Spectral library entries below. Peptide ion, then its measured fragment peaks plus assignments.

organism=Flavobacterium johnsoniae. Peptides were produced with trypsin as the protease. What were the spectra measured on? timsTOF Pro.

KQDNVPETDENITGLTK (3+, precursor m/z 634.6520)
310.161 / 0.071;
328.147 / 0.120;
346.127 / 0.101 [int ETD];
406.204 / 0.077 [b7^2+];
418.266 / 0.156 [y4];
434.216 / 0.071;
443.177 / 0.165 [int PETD];
457.243 / 0.108;
469.740 / 0.082;
474.263 / 0.114;
486.237 / 0.105 [b4];
505.729 / 0.073 [b9-NH3^2+];
519.316 / 0.426 [y5];
546.284 / 0.248 [y10^2+];
554.213 / 0.099;
557.302 / 0.098 [a5];
568.271 / 0.168 [b5-NH3];
571.235 / 0.070;
573.217 / 0.111;
585.298 / 1.000 [b5];
623.309 / 0.113;
628.657 / 0.209 [precursor-H2O^3+];
629.318 / 0.135;
632.399 / 0.236 [y6];
642.793 / 0.108;
642.823 / 0.114;
650.824 / 0.283 [y12-NH3^2+];
661.341 / 0.093;
679.318 / 0.082;
686.267 / 0.116 [int PETDEN];
746.439 / 0.338 [y7];
811.392 / 0.312 [b7];
875.481 / 0.102 [y8];
883.427 / 0.079;
912.438 / 0.118 [b8];
913.447 / 0.122 [b8 isotope];
991.517 / 0.165;
1027.462 / 0.107 [b9];
1091.566 / 0.190 [y10];
1317.658 / 0.994 [y12]
ID confidence: very strong

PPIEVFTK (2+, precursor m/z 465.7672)
233.094 / 0.032;
273.158 / 0.029;
286.204 / 0.028;
340.187 / 0.233 [int PIE];
358.209 / 0.025;
383.209 / 0.036;
395.230 / 0.057 [y3];
396.229 / 0.038;
408.745 / 0.048;
437.234 / 0.032 [b4];
438.245 / 0.055;
439.254 / 0.192 [int PIEV];
450.273 / 0.036;
477.237 / 0.036 [int EVFT];
487.220 / 0.044;
489.271 / 0.033 [int IEVF];
494.296 / 0.128 [y4];
495.304 / 0.130;
498.614 / 0.031;
536.312 / 0.190 [b5];
562.304 / 0.035;
584.308 / 0.061;
594.805 / 0.043;
604.327 / 0.037;
606.331 / 0.082;
623.340 / 0.299 [y5];
623.430 / 0.038;
625.342 / 0.105;
655.380 / 0.137 [a6];
671.343 / 0.031;
683.381 / 0.079 [b6];
685.370 / 0.037;
687.362 / 0.046;
736.425 / 0.592 [y6];
746.417 / 0.028;
766.534 / 0.026;
785.424 / 0.027;
801.434 / 0.034;
815.469 / 0.072 [y7-H2O];
833.474 / 1.000 [y7]
ID confidence: very strong